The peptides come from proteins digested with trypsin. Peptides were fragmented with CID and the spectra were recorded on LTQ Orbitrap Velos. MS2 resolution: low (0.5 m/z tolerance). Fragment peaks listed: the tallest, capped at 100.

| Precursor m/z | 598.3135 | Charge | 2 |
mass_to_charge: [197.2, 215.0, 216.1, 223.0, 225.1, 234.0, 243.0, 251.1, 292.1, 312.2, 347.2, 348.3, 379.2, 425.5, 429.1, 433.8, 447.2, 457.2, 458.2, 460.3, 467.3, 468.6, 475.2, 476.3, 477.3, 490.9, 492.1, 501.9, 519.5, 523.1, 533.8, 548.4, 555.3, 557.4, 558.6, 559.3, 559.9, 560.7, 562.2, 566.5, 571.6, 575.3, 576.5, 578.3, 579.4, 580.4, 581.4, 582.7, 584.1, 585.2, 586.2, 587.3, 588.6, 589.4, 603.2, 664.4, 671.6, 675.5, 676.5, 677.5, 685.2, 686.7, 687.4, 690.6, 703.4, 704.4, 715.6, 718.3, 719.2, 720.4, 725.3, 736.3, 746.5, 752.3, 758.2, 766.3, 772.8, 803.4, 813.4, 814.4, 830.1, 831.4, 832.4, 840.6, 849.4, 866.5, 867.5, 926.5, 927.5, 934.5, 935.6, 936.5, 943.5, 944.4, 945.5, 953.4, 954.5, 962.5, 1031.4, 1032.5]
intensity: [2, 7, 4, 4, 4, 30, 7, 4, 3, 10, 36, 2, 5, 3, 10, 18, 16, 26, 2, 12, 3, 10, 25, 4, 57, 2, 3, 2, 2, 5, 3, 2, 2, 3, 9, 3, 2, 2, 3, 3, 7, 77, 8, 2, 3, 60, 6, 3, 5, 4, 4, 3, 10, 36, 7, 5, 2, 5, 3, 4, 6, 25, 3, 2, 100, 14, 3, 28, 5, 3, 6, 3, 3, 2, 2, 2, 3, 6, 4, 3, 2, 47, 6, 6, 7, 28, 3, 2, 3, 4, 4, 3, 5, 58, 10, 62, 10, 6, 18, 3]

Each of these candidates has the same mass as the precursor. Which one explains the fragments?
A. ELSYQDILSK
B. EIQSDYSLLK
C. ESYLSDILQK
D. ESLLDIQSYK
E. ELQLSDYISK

Candidate A. Matched b and y ions: 14 for A, 9 for B, 3 for C, 5 for D and 10 for E.

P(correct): 99%
Matched peaks: 703.4 -> y_6; 575.3 -> y_5; 953.4 -> y_8; 944.4 -> b_8-H2O; 477.3 -> y_8 2+; 831.4 -> b_7-H2O; 589.4 -> p-H2O 2+; 347.2 -> y_3; 234.0 -> y_2; 718.3 -> b_6-H2O; 866.5 -> y_7; 475.2 -> b_4-H2O; 433.8 -> y_7 2+; 1031.4 -> b_9-H2O; 704.4 -> y_6 13C; 460.3 -> y_4; 312.2 -> b_3-H2O; 954.5 -> y_8 13C; 576.5 -> y_5 13C; 215.0 -> a_2; 962.5 -> b_8; 225.1 -> b_2-H2O; 476.3 -> b_4-H2O 13C; 557.4 -> y_5-H2O; 736.3 -> b_6; 867.5 -> y_7 13C